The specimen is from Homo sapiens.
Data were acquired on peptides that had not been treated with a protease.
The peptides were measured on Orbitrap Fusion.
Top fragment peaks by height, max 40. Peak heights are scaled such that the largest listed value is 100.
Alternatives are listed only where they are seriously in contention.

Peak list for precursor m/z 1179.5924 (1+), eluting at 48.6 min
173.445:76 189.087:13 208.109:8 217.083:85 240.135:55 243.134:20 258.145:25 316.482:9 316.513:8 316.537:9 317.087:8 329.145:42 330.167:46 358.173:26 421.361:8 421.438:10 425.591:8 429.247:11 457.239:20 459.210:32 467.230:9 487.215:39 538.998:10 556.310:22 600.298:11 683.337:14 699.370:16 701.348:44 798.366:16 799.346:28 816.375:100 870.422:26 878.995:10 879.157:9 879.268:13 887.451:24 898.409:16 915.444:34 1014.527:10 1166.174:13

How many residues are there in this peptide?
Residue count: 10.

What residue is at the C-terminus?
Residue: phenylalanine (F).

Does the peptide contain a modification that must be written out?
Nope.

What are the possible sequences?
1) SEIEKNDVVF | 0.99

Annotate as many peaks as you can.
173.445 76 n/a
189.087 13 a2
208.109 8 n/a
217.083 85 b2
240.135 55 int EK-H2O
243.134 20 int EI
258.145 25 int EK
316.482 9 n/a
316.513 8 n/a
316.537 9 n/a
317.087 8 n/a
329.145 42 int NDV
330.167 46 b3
358.173 26 int KND
421.361 8 n/a
421.438 10 n/a
425.591 8 n/a
429.247 11 n/a
457.239 20 int KNDV
459.210 32 b4
467.230 9 n/a
487.215 39 int EKND
538.998 10 n/a
556.310 22 n/a
600.298 11 n/a
683.337 14 b6-H2O
699.370 16 n/a
701.348 44 b6
798.366 16 b7-H2O
799.346 28 b7-NH3
816.375 100 b7
870.422 26 n/a
878.995 10 n/a
879.157 9 n/a
879.268 13 n/a
887.451 24 a8
898.409 16 b8-NH3
915.444 34 b8
1014.527 10 n/a
1166.174 13 n/a

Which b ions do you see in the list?
b2, b3, b4, b6, b7 and b8.